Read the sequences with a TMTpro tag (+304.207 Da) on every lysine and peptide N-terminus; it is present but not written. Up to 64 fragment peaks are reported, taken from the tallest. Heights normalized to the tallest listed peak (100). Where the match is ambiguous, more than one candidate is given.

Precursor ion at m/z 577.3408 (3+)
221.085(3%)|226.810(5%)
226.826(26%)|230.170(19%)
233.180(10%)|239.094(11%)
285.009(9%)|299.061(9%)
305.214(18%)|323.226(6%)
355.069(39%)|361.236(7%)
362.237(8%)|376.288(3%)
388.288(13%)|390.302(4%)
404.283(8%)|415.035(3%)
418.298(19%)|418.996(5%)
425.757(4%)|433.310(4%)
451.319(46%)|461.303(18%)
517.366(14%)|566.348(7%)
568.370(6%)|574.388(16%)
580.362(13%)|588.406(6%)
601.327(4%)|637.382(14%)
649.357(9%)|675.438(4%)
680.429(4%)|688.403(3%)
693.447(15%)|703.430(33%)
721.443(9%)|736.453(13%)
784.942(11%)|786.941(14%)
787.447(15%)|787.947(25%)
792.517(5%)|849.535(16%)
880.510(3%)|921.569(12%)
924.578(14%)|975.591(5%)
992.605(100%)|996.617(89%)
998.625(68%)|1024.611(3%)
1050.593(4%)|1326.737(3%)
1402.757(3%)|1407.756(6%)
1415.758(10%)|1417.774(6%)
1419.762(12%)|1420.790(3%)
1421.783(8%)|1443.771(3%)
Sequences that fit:
  VYLAEEGGRK, 90%
PTMs: only the fixed ones
Calculated mass: 1729.0020 Da
Precursor error: -0.8 ppm
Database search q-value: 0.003
Precursor neutral mass: 1729.001 Da
Residues the ladder does not order: Y2-L3, A4-E5, G7-R9
Fragment assignments:
y1: 451.319
tag ion: 305.214
b1: 404.283
y4^2: 361.236
y7: 1050.593
b3: 680.429
y5^2: 425.757
y1-H2O: 433.310
y9: 1326.737
b5: 880.510
a1: 376.288

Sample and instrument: Proteins were proteolysed with trypsin. MS/MS acquired on Orbitrap Fusion Lumos.